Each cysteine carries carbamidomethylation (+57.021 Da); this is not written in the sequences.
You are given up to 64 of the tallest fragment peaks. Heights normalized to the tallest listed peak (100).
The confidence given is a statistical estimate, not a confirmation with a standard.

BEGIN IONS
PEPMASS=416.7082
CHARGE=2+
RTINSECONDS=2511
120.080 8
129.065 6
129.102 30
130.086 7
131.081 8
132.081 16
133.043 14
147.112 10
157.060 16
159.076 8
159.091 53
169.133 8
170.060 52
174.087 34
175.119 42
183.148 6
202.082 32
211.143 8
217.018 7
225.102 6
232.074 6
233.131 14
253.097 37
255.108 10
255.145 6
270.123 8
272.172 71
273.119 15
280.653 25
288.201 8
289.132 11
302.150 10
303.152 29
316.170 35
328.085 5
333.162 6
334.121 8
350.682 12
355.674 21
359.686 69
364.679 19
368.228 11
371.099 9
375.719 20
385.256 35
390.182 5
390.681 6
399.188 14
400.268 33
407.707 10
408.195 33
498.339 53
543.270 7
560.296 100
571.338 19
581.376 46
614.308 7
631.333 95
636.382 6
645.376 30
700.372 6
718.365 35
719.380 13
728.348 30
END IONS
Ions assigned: 131.081 = SA-CO internal | 133.043 = immonium C(cam) | 159.076 = SA internal | 174.087 = a2 | 175.119 = y1 | 202.082 = b2 | 232.074 = AC internal | 255.108 = b3-H2O | 255.145 = y2-NH3 | 272.172 = y2 | 273.119 = b3 | 280.653 = y4++ | 289.132 = CK internal | 316.170 = y5++ | 350.682 = y6-H2O++ | 359.686 = y6++ | 400.268 = y3 | 408.195 = p-NH3++ | 543.270 = y4-NH3 | 560.296 = y4 | 614.308 = y5-NH3 | 631.333 = y5 | 718.365 = y6
ID: NSACKPR
Confidence in the match: secure
PTMs: only the fixed ones
Chemical formula: C32H57N13O11S
Calculated monoisotopic mass: 831.4021 Da
Backbone bonds with an ion: 6 of 6
Order taken from the database: none

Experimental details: Sample details: run type: standard. Acquired with HCD fragmentation. Source: synthetic peptides.